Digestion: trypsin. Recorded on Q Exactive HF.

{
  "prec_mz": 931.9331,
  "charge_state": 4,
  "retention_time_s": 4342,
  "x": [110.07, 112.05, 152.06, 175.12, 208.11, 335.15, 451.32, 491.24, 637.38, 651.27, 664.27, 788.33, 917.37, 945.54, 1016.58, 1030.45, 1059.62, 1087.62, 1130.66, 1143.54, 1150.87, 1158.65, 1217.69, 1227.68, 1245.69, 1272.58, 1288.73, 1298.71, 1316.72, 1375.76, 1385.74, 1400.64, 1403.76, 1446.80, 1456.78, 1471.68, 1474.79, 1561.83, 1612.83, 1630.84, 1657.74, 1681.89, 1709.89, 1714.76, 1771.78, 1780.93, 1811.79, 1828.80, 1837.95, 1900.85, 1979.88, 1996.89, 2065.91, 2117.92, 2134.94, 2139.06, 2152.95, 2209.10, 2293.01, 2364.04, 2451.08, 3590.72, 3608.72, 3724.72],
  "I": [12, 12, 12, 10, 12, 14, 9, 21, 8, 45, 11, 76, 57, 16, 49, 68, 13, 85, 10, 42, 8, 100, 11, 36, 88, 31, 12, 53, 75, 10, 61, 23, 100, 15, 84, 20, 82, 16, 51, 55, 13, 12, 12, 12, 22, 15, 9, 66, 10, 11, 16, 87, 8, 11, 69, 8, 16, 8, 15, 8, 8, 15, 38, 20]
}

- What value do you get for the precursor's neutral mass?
  3723.703 Da = 4 × (m/z − 1.00728).

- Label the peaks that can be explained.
  b10 (1158.65), b13 (1403.76), b11 (1245.69), y19 (1996.89), b9 (1087.62), b14-18 (1456.78), b14 (1474.79), y6 (788.33), b12 (1316.72), y8 (1030.45), y17 (1828.80), b13-18 (1385.74), y7 (917.37), b16-98 (1630.84), b12-18 (1298.71), b8 (1016.58), y5 (651.27), y9 (1143.54), b11-18 (1227.68), y10 (1272.58), y11 (1400.64), y16 (1771.78), y4 (491.24), y12 (1471.68), p (3724.72), y21-98 (2152.95), b7 (945.54), y19-17 (1979.88), b15 (1561.83), a14 (1446.80), y2 (335.15), y14 (1657.74), a9 (1059.62), y15 (1714.76), a12 (1288.73), Imm-H (110.07), a11 (1217.69), a10 (1130.66), a13 (1375.76), y1 (175.12), y17-17 (1811.79), y20-98 (2065.91)

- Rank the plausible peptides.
  [+304.2071]-RPAASSAAAASASASS[+79.9663]PAGGGGEAQELLEHC[+57.0215]GVC[+57.0215]R
Certainty: 99%

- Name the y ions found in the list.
  y1, y2, y4, y5, y6, y7, y8, y9, y10, y11, y12, y14, y15, y16, y17 and y19.

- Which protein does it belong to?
  Transcription intermediary factor 1-beta (Trim28, O08629), residues 37 to 71.